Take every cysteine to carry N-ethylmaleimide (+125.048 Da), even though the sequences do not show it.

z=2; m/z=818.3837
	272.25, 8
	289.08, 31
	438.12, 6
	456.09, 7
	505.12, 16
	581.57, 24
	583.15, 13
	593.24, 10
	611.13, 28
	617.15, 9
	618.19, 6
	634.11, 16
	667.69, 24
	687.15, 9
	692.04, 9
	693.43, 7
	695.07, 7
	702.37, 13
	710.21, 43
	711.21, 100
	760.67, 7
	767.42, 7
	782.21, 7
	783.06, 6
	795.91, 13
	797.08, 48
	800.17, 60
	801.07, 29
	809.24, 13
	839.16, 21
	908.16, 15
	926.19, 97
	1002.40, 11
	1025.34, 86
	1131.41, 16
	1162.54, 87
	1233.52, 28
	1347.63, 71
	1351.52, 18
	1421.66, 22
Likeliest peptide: TISTAHVEYETDNR, probability 0.99
Chemical formula: C68H106N20O27; Monoisotopic mass: 1634.7536 Da; Share of listed intensity explained: 81%; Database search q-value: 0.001; Precursor neutral mass: 1634.753 Da; Termini: one end was not made by the enzyme; Order not shown by the fragments: T1-I2, T11-D12, N13-R14
Explained peaks:
- y2, 289.08
- b5-H2O, 456.09
- y4, 505.12
- y9^2, 581.57
- a6, 583.15
- b6-H2O, 593.24
- b6, 611.13
- y5-NH3 or y10^2, 617.15
- y5, 634.11
- y11^2, 667.69
- y12-H2O^2, 702.37
- b7, 710.21
- y12^2, 711.21
- y6, 797.08
- parent-H2O^2, 809.24
- b8, 839.16
- y7-H2O, 908.16
- y7, 926.19
- b9, 1002.40
- y8, 1025.34
- b10, 1131.41
- y9, 1162.54
- y10, 1233.52
- b12, 1347.63
- y12, 1421.66

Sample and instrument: Peptides were produced with trypsin as the protease. Note that the data were acquired on Orbitrap Fusion Lumos with CID fragmentation. Fragment masses are of low resolution, good to about 0.5 m/z.